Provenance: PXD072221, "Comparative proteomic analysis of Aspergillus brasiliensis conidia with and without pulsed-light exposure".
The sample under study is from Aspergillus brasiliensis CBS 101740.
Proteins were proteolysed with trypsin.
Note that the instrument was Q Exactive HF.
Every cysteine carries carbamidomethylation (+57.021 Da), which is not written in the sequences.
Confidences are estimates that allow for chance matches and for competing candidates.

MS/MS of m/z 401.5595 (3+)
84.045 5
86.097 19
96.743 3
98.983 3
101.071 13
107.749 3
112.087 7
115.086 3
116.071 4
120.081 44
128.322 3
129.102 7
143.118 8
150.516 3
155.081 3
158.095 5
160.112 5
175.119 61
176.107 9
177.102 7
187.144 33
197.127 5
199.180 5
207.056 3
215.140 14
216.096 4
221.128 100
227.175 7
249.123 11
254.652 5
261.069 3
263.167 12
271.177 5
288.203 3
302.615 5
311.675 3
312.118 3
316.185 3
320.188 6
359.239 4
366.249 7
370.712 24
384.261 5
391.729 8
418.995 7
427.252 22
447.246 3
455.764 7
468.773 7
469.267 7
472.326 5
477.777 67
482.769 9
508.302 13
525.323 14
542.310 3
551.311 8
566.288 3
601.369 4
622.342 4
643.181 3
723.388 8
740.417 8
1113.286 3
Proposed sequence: TFTLTNPPRR, probability 99%
Mods: none; Formula: C53H87N17O15; Monoisotopic mass: 1201.6568 Da; Precursor mass error: -0.1 ppm; Share of listed intensity explained: 74%; Backbone bonds with an ion: 7 of 9; Source protein: Multicopper oxidase (ASPBRDRAFT_197903, A0A1L9UEW8); Residues: 616-625; Taxon: Aspergillus brasiliensis; Observed mass: 1201.657 Da; Order not shown by the fragments: P7-R9
Peaks accounted for:
84.045 5 ?
86.097 19 imm. L/I
96.743 3 ?
98.983 3 ?
101.071 13 ?
107.749 3 ?
112.087 7 imm. R-NH3
115.086 3 ?
116.071 4 ?
120.081 44 imm. F
128.322 3 ?
129.102 7 ?
143.118 8 ?
150.516 3 ?
155.081 3 ?
158.095 5 y1-NH3
160.112 5 ?
175.119 61 y1
176.107 9 ?
177.102 7 ?
187.144 33 internal-TL-CO
197.127 5 internal-TL-H2O
199.180 5 ?
207.056 3 ?
215.140 14 internal-TL
216.096 4 internal-TN
221.128 100 a2
227.175 7 ?
249.123 11 b2
254.652 5 y4-NH3++
261.069 3 ?
263.167 12 y4++
271.177 5 ?
288.203 3 ?
302.615 5 ?
311.675 3 y5-NH3++
312.118 3 ?
316.185 3 internal-TLT
320.188 6 y5++
359.239 4 ?
366.249 7 ?
370.712 24 y6++
384.261 5 ?
391.729 8 ?
418.995 7 ?
427.252 22 y7++
447.246 3 ?
455.764 7 ?
468.773 7 y8-H2O++
469.267 7 y8-NH3++
472.326 5 ?
477.777 67 y8++
482.769 9 ?
508.302 13 y4-NH3
525.323 14 y4
542.310 3 y9-H2O++
551.311 8 y9++
566.288 3 ?
601.369 4 ?
622.342 4 y5-NH3
643.181 3 ?
723.388 8 y6-NH3
740.417 8 y6
1113.286 3 ?